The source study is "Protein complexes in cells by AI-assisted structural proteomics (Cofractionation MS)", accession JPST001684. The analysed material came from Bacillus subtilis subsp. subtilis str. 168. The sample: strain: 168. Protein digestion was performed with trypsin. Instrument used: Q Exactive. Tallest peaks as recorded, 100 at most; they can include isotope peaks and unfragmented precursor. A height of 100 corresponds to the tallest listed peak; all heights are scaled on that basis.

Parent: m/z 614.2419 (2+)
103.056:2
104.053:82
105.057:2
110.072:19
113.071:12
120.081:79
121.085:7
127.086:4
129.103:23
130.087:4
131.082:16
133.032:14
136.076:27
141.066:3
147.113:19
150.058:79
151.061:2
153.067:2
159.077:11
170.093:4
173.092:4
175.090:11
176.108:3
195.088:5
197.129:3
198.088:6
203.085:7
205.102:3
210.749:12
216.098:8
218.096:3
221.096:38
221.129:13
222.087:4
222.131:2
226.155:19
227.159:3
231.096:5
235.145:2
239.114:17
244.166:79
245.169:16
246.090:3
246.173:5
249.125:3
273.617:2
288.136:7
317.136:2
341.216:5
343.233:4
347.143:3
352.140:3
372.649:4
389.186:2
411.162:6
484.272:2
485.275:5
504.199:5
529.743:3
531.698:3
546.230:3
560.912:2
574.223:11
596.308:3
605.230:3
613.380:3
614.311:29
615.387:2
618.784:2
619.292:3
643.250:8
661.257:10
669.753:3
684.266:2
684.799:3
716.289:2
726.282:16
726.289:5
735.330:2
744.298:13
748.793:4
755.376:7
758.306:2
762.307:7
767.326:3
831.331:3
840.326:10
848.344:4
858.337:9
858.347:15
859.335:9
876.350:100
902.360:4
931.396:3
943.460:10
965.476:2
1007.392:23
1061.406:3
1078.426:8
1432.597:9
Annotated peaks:
* 150.058 = y1
* 221.096 = y2
* 352.140 = y3
* 239.114 = b2
* 411.162 = b4
* 574.223 = b5
* 661.257 = b6
* 762.307 = b7
* 876.350 = b8
* 1007.392 = b9
* 504.199 = b9(2+)
* 1078.426 = b10
* 203.085 = y2-18
* 643.250 = b6-18
* 744.298 = b7-18
* 372.649 = b7-18(2+)
* 858.337 = b8-18
* 1061.406 = b10-17
* 546.230 = a5
* 195.088 = int(HG)
* 198.088 = int(TN-18)
* 216.098 = int(TN)
* 218.096 = int(NM-28)
* 246.090 = int(NM)
* 104.053 = imm M
* 110.072 = imm H
* 136.076 = imm Y
* 105.057 = imm M isotope
* 151.061 = y1 isotope
* 859.335 = b8-18 isotope
ID: THGDYSTNMAM - 99%
Mods: none; Calculated monoisotopic mass: 1226.4696 Da; Bond coverage: 8 of 10; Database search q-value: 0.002; Source protein: Arginine--tRNA ligase (argS, P46906); Residues: 42-52; Organism: Bacillus subtilis; Precursor neutral mass: 1226.469 Da; Specificity: one end was not made by the enzyme; Residues whose order the peaks leave open: T1-H2, G3-D4